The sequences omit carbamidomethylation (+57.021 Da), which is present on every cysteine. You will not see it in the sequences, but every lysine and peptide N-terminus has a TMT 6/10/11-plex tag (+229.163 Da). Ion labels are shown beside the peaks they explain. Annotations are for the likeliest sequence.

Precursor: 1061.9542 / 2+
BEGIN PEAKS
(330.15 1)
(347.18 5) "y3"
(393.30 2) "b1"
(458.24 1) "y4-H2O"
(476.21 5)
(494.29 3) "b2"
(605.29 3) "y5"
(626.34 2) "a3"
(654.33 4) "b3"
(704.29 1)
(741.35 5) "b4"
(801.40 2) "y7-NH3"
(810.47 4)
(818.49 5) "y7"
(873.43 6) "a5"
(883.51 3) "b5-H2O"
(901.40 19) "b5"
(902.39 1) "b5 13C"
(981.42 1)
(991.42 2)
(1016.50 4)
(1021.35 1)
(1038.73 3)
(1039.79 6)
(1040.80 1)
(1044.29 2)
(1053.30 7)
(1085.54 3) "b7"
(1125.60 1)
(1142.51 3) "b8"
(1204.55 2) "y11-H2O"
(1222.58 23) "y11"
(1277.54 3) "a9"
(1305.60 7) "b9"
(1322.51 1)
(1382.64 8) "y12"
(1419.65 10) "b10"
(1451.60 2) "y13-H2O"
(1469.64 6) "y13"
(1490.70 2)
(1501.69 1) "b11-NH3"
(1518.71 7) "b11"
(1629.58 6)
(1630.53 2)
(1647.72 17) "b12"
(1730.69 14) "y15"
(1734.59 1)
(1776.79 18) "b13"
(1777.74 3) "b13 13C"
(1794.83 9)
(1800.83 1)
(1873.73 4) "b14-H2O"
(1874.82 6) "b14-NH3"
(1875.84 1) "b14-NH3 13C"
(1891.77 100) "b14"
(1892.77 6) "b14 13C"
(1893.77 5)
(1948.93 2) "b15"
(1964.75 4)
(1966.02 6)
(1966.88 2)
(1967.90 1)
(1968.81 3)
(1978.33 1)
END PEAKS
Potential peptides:
- YTCSCPSGYNVEEN[+0.9840]GR | 0.99
PTMs: deamidation on N14; Explained intensity: 79%; Bonds covered: 14 of 15; Protein's organism: Homo sapiens; Measured neutral mass: 2121.894 Da

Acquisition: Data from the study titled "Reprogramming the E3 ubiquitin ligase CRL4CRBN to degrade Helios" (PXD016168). Biological source: Homo sapiens. Experimental condition: run type: fraction series; strain: Jurkat; material: cells; health: T-cell acute lymphoblastic leukemia cell line; time: 4 hours; tmt channels: vehicle (DMSO) x3, ALV1 1 µM, ALV2 1 µM; fraction: 24. Digestion: trypsin. These are CID spectra acquired on Orbitrap Fusion Lumos. Fragment m/z values are accurate only to about 0.5.